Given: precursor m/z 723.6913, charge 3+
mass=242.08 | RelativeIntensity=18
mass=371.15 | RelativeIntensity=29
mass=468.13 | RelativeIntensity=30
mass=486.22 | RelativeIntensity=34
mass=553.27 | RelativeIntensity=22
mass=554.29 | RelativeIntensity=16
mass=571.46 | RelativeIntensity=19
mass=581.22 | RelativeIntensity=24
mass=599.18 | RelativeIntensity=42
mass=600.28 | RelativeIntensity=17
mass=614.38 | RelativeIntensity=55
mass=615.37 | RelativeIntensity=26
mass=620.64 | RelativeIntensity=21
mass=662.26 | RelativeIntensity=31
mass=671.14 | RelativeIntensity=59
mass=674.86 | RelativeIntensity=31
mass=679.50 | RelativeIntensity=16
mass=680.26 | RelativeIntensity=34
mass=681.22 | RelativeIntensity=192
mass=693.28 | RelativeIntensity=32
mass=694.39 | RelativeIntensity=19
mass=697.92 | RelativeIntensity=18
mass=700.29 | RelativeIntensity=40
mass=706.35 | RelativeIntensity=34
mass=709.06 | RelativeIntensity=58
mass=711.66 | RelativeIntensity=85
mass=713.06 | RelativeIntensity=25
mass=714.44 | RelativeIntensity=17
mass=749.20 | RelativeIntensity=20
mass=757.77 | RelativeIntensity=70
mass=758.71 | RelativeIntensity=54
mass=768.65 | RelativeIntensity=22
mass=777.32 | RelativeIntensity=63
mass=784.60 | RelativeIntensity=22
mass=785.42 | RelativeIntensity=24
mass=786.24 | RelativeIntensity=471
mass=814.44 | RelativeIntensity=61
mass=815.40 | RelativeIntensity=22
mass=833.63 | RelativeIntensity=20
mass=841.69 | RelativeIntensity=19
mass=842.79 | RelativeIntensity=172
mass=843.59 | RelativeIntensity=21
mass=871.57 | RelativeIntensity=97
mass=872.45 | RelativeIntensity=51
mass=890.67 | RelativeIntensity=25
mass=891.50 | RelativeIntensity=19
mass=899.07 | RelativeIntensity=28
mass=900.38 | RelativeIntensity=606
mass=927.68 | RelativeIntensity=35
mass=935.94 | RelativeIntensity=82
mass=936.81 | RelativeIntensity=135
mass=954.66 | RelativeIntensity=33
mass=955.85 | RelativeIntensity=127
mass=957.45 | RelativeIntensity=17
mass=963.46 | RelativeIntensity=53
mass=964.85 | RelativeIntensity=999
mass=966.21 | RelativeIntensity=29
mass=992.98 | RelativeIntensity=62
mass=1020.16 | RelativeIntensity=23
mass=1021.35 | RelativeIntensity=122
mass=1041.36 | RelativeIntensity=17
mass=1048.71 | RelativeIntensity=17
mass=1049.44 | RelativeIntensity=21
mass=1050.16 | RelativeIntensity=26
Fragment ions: {"y16^2+": 964.85, "y15^2+": 900.38, "y13^2+": 786.24, "y17^3+": 681.22, "y14^2+": 842.79, "y16-18^2+ or y16-17^2+": 955.85, "y17^2+": 1021.35, "b16^2+ or y7": 871.57, "y10^2+": 614.38, "b6": 599.18, "b5": 486.22, "b13^2+": 693.28, "b5-18": 468.13, "b4": 371.15, "b6-18": 581.22, "y18^2+": 1049.44, "b6 isotope": 600.28}
Likeliest peptide: AGIEDIETLENLSLDQH[Carbamidomethyl]SK - 0.35; else AGIEDIE[Carbamidomethyl]TLENLSLDQHSK - 0.25; else AGIEDIETLE[Carbamidomethyl]NLSLDQHSK - 0.05

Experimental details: The sample was obtained from Mus musculus. Recorded for this sample: strain: Neuro2A; material: cells; extract: FLAG immunoprecipitate. Digestion enzyme: trypsin. MS/MS acquired on LTQ Orbitrap. Expect fragment mass errors of up to 0.5 m/z.